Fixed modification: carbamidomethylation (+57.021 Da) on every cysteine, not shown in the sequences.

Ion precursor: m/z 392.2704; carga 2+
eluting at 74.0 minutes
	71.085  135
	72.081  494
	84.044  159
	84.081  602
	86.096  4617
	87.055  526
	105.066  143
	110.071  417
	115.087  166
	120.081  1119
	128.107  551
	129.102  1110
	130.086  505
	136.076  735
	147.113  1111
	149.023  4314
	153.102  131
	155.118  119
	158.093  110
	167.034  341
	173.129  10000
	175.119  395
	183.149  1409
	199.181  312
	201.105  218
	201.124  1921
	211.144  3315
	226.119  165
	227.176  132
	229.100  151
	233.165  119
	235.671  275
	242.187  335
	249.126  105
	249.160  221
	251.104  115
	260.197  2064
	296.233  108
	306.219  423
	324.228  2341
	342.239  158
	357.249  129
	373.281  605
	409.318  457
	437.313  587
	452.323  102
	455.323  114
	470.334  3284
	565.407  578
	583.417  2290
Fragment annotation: 147.113 [y(1)+], 260.197 [y(2)+], 373.281 [y(3)+], 470.334 [y(4)+], 235.671 [y(4)++], 583.417 [y(5)+], 201.124 [b(2)+], 129.102 [y(1)-H2O+], 130.086 [y(1)-NH3+], 242.187 [y(2)-H2O+], 452.323 [y(4)-H2O+], 173.129 [a(2)+], 183.149 [internal LP-CO], 199.181 [internal IL-CO], 211.144 [internal LP], 227.176 [internal IL], 324.228 [internal ILP], 437.313 [internal ILPL], 84.081 [imm. K-NH3], 86.096 [imm. L/I]
Putative peptide: SILPLLK
ID confidence: likely
Could also be: SLIPILK, unlikely

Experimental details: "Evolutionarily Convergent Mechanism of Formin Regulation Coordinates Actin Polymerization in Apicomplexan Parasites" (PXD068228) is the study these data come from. Source species: Toxoplasma gondii ME49. Conditions of this sample: strain: ME49; extract: in-gel tryptic digest. Cleavage enzyme: trypsin. The measurements were made on Orbitrap Eclipse.